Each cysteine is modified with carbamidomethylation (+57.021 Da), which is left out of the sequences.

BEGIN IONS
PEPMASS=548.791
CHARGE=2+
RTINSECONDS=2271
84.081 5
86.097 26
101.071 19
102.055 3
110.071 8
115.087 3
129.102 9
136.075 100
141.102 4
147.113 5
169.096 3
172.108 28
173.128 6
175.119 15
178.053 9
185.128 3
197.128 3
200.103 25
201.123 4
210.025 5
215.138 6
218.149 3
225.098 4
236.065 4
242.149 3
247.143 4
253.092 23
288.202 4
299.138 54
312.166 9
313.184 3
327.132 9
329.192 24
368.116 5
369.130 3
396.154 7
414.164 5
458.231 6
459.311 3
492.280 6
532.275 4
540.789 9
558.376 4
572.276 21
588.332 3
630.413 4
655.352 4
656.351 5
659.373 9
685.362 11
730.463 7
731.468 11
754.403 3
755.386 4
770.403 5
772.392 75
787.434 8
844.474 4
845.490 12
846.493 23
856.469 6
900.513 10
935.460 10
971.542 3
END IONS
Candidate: DHDTAVAVLR
Confidence in the match: 90%
Not ruled out: none found
Modifications: none
Calculated mass: 1095.5673 Da
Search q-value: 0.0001
From protein: Oxidoreductase (RAM_41750, A0A9R0P5V8)
Residues: 37-46
Neutral mass: 1095.567 Da
Annotation: 86.097 is Imm-L/I, 110.071 is Imm-H, 175.119 is y1, 225.098 is a2, 253.092 is b2, 288.202 is y2, 368.116 is b3

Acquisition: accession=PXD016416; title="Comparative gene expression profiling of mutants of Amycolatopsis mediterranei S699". Origin (species): Amycolatopsis mediterranei S699. Recorded for this sample: material: cells. Digestion enzyme: trypsin. Recorded on Q Exactive.